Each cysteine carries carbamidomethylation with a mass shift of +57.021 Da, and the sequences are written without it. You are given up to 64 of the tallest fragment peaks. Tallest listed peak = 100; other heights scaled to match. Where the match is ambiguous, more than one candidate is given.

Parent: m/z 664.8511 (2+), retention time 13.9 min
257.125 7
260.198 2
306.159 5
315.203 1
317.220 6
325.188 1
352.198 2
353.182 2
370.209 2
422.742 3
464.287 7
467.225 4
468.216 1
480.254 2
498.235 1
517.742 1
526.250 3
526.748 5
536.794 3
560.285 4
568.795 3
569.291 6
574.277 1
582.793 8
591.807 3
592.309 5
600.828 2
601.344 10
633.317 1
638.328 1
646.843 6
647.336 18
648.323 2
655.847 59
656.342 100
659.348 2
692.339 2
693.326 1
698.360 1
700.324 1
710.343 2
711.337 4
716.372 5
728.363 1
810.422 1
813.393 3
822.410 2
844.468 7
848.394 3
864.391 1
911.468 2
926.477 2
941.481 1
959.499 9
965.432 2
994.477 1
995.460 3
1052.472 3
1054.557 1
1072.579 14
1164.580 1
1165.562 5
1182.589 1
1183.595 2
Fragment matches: 257.125 (b2), 260.198 (y2), 317.220 (y3), 352.198 (b3-H2O), 353.182 (b3-NH3), 370.209 (b3), 422.742 (y7²⁺), 464.287 (y4), 467.225 (b4-H2O), 468.216 (b4-NH3), 480.254 (y8²⁺), 498.235 (b8-NH3²⁺), 526.250 (b9-H2O²⁺), 526.748 (b9-NH3²⁺), 536.794 (y9²⁺), 582.793 (b10-H2O²⁺), 591.807 (b10²⁺), 592.309 (y10-NH3²⁺), 600.828 (y10²⁺), 601.344 (y5), 655.847 (prec-H2O²⁺), 656.342 (prec-NH3²⁺), 698.360 (y6-H2O), 710.343 (b6-H2O), 711.337 (b6-NH3), 716.372 (y6), 728.363 (b6), 844.468 (y7), 848.394 (b7-NH3), 941.481 (y8-H2O), 959.499 (y8), 994.477 (b8-H2O), 995.460 (b8-NH3), 1052.472 (b9-NH3), 1054.557 (y9-H2O), 1072.579 (y9), 1164.580 (b10-H2O), 1165.562 (b10-NH3), 1182.589 (b10), 1183.595 (y10-NH3)
Rank 1: QQLDKDHFGIK
Est. probability: 99%
Molecular formula: C59H93N17O18; Theoretical neutral mass: 1327.6884 Da; Matched intensity: 81%; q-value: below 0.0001; Neutral mass: 1327.688 Da

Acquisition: The analysed material came from Myxococcus xanthus DK 1622. Recorded for this sample: strain: DK1622 background; material: cells. Digest: trypsin. Spectra were recorded on Orbitrap Exploris 480 using HCD fragmentation.